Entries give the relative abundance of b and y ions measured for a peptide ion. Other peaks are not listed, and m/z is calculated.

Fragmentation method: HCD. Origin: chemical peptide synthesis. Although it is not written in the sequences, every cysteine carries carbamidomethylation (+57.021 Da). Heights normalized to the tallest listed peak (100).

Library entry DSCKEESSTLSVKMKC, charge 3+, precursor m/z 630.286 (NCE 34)
peak 179.048 I=100 y1
peak 203.066 I=11 b2
peak 283.643 I=3 y4^2
peak 307.143 I=35 y2
peak 333.177 I=4 y5^2
peak 363.097 I=7 b3
peak 375.142 I=2 b6^2
peak 376.693 I=19 y6^2
peak 418.658 I=4 b7^2
peak 433.235 I=13 y7^2
peak 438.184 I=30 y3
peak 483.759 I=4 y8^2
peak 491.192 I=3 b4
peak 527.275 I=4 y9^2
peak 566.279 I=41 y4
peak 570.791 I=3 y10^2
peak 612.756 I=2 b11^2
peak 620.234 I=11 b5
peak 635.312 I=2 y11^2
peak 662.290 I=3 b12^2
peak 665.347 I=20 y5
peak 699.834 I=5 y12^2
peak 749.277 I=11 b6
peak 752.379 I=59 y6
peak 763.881 I=7 y13^2
peak 836.309 I=8 b7
peak 843.897 I=4 y14^2
peak 865.463 I=13 y7
peak 923.341 I=5 b8
peak 966.511 I=5 y8
peak 1024.389 I=6 b9
peak 1053.543 I=2 y9
peak 1140.575 I=3 y10

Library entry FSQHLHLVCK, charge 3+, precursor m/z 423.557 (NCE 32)
peak 147.113 I=100 y1
peak 307.143 I=77 y2
peak 385.223 I=10 y6^2
peak 406.212 I=40 y3
peak 453.753 I=71 y7^2
peak 519.296 I=39 y4
peak 561.298 I=72 y9^2
peak 656.355 I=50 y5
peak 750.368 I=11 b6
peak 769.439 I=28 y6
peak 906.498 I=14 y7

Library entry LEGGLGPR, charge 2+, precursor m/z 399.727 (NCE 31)
peak 175.119 I=14 y1
peak 243.134 I=17 b2
peak 272.172 I=3 y2
peak 329.193 I=13 y3
peak 442.277 I=3 y4
peak 499.299 I=5 y5
peak 556.320 I=100 y6
peak 685.363 I=42 y7

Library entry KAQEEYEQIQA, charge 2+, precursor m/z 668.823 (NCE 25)
peak 200.139 I=2 b2
peak 218.114 I=58 y2
peak 328.198 I=7 b3
peak 331.198 I=10 y3
peak 375.177 I=2 b6^2
peak 439.698 I=17 b7^2
peak 457.241 I=6 b4
peak 459.256 I=4 y4
peak 503.727 I=33 b8^2
peak 560.269 I=24 b9^2
peak 586.283 I=16 b5
peak 624.299 I=11 b10^2
peak 749.346 I=21 b6
peak 878.389 I=27 b7
peak 1006.448 I=100 b8
peak 1119.532 I=89 b9

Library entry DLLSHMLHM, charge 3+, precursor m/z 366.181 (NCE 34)
peak 150.058 I=35 y1
peak 229.118 I=11 b2
peak 287.117 I=81 y2
peak 334.654 I=100 y5^2
peak 378.170 I=91 y6^2
peak 400.201 I=29 y3
peak 434.712 I=22 y7^2
peak 491.254 I=6 y8^2
peak 531.242 I=43 y4
peak 668.301 I=16 y5
peak 755.333 I=22 y6

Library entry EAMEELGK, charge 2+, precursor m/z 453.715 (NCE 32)
peak 147.113 I=18 y1
peak 201.087 I=16 b2
peak 204.134 I=95 y2
peak 317.218 I=65 y3
peak 332.127 I=2 b3
peak 353.676 I=12 y6^2
peak 389.194 I=1 y7^2
peak 446.261 I=55 y4
peak 461.170 I=3 b4
peak 575.304 I=100 y5
peak 706.344 I=55 y6
peak 777.381 I=9 y7

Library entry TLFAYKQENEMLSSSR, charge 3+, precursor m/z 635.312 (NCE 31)
peak 175.119 I=15 y1
peak 215.139 I=77 b2
peak 349.183 I=19 y3
peak 362.207 I=13 b3
peak 436.215 I=84 y4
peak 491.256 I=4 b8^2
peak 549.299 I=84 y5
peak 654.814 I=48 y11^2
peak 680.340 I=51 y6
peak 736.346 I=43 y12^2
peak 771.865 I=41 y13^2
peak 809.382 I=20 y7
peak 845.399 I=100 y14^2
peak 923.425 I=30 y8
peak 981.504 I=6 b8
peak 1052.468 I=37 y9
peak 1180.526 I=69 y10
peak 1308.621 I=7 y11

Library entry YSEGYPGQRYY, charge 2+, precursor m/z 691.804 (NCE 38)
peak 182.081 I=1 y1
peak 251.103 I=11 b2
peak 345.145 I=2 y2
peak 380.145 I=1 b3
peak 392.193 I=7 y6^2
peak 437.167 I=4 b4
peak 501.246 I=4 y3
peak 629.304 I=3 y4
peak 686.326 I=12 y5
peak 783.378 I=100 y6
peak 946.442 I=7 y7
peak 1003.463 I=18 y8
peak 1038.464 I=1 b9
peak 1132.506 I=9 y9
peak 1201.527 I=1 b10
peak 1219.538 I=8 y10

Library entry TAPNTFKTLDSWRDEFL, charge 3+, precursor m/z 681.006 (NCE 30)
peak 132.102 I=86 y1
peak 173.092 I=78 b2
peak 270.145 I=3 b3
peak 279.170 I=32 y2
peak 408.213 I=1 y3
peak 476.730 I=3 y7^2
peak 679.341 I=13 y5
peak 705.357 I=12 y11^2
peak 778.891 I=13 y12^2
peak 817.402 I=4 b14^2
peak 829.415 I=30 y13^2
peak 865.420 I=15 y6
peak 881.923 I=7 b15^2
peak 886.436 I=44 y14^2
peak 934.963 I=100 y15^2
peak 952.452 I=36 y7
peak 955.458 I=4 b16^2
peak 970.481 I=3 y16^2
peak 1067.479 I=34 y8
peak 1180.563 I=13 y9
peak 1281.611 I=26 y10
peak 1409.706 I=9 y11

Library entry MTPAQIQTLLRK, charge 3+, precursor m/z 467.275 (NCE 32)
peak 147.113 I=4 y1
peak 233.095 I=35 b2
peak 265.195 I=3 y4^2
peak 303.214 I=9 y2
peak 315.719 I=3 y5^2
peak 379.748 I=2 y6^2
peak 401.185 I=2 b4
peak 416.298 I=24 y3
peak 436.290 I=6 y7^2
peak 500.319 I=12 y8^2
peak 529.244 I=2 b5
peak 529.382 I=21 y4
peak 535.838 I=30 y9^2
peak 584.364 I=100 y10^2
peak 630.430 I=60 y5
peak 634.888 I=14 y11^2
peak 758.488 I=60 y6
peak 871.572 I=50 y7
peak 999.631 I=28 y8
peak 1070.668 I=20 y9

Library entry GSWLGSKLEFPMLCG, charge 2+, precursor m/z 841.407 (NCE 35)
peak 145.061 I=1 b2
peak 236.070 I=100 y2
peak 331.140 I=20 b3
peak 349.154 I=21 y3
peak 444.224 I=8 b4
peak 480.194 I=2 y4
peak 501.246 I=3 b5
peak 553.287 I=1 b10^2
peak 577.247 I=22 y5
peak 588.278 I=3 b6
peak 601.814 I=3 b11^2
peak 716.373 I=3 b7
peak 724.316 I=5 y6
peak 829.457 I=12 b8
peak 958.499 I=17 b9
peak 1105.568 I=17 b10
peak 1238.591 I=1 y11
peak 1333.661 I=5 b12

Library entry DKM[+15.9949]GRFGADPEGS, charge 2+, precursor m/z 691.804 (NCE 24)
peak 106.050 I=1 y1
peak 163.071 I=2 y2
peak 244.129 I=8 b2
peak 292.114 I=1 y3
peak 389.167 I=100 y4
peak 391.165 I=3 b3
peak 497.724 I=11 b9^2
peak 504.194 I=9 y5
peak 546.251 I=3 b10^2
peak 570.243 I=1 y11^2
peak 575.231 I=1 y6
peak 604.287 I=5 b5
peak 610.772 I=48 b11^2
peak 632.252 I=2 y7
peak 634.290 I=18 y12^2
peak 639.283 I=24 b12^2
peak 751.356 I=4 b6
peak 779.321 I=3 y8
peak 808.377 I=2 b7
peak 879.414 I=9 b8
peak 992.443 I=7 y10
peak 994.441 I=69 b9
peak 1139.479 I=7 y11

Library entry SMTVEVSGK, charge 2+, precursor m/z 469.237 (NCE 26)
peak 147.113 I=1 y1
peak 204.134 I=3 y2
peak 219.080 I=20 b2
peak 291.166 I=10 y3
peak 309.676 I=1 y6^2
peak 320.127 I=7 b3
peak 360.200 I=4 y7^2
peak 390.235 I=9 y4
peak 419.196 I=1 b4
peak 425.721 I=2 y8^2
peak 519.277 I=27 y5
peak 548.238 I=1 b5
peak 618.346 I=25 y6
peak 647.307 I=1 b6
peak 719.393 I=100 y7
peak 734.339 I=1 b7
peak 850.434 I=2 y8